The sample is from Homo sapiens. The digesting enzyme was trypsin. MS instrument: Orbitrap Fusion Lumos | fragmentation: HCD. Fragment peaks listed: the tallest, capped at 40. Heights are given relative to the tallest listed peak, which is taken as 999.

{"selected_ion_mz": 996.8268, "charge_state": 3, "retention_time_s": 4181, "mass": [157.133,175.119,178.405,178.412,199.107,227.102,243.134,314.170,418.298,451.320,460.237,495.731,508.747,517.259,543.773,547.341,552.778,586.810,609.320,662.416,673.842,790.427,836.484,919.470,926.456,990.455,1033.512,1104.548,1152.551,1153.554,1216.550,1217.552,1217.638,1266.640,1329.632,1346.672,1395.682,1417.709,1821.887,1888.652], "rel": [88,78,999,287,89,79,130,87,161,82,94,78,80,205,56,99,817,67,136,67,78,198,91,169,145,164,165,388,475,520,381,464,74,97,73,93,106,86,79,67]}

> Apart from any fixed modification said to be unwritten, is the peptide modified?
Yes. Reportable: a TMTpro tag on the N-terminus and oxidation on M19.

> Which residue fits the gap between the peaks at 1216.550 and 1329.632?
The observed gap, 113.082, agrees with the residue mass of leucine or isoleucine (L/I), 113.084.

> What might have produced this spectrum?
(+304.21)-IENEENAIEAIELPEPEAM(+15.99)ELER (prob. 99%)

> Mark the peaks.
1153.554 = y10-CH4SO+ iso1 | 1152.551 = y10-CH4SO+ | 1217.552 = y10+ iso1 | 1104.548 = b7+ | 1216.550 = y10+ | 790.427 = b4+ | 919.470 = b5+ | 1033.512 = b6+ | 990.455 = y8+ | 418.298 = b1+ | 926.456 = y8-CH4SO+ | 547.341 = b2+ | 1346.672 = b9+ | 314.170 = internal-AIE | 1417.709 = b10+ | 175.119 = y1+ | 495.731 = y8++ | 1217.638 = b8+ | 1329.632 = y11+

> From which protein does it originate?
Small subunit processome component 20 homolog (UTP20, O75691), residues 1698 to 1720.

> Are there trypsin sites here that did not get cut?
No site was missed.

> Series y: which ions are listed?
y1, y8, y10 and y11.

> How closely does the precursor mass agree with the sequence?
Theoretical m/z = 996.8275, thus error = -0.7 ppm.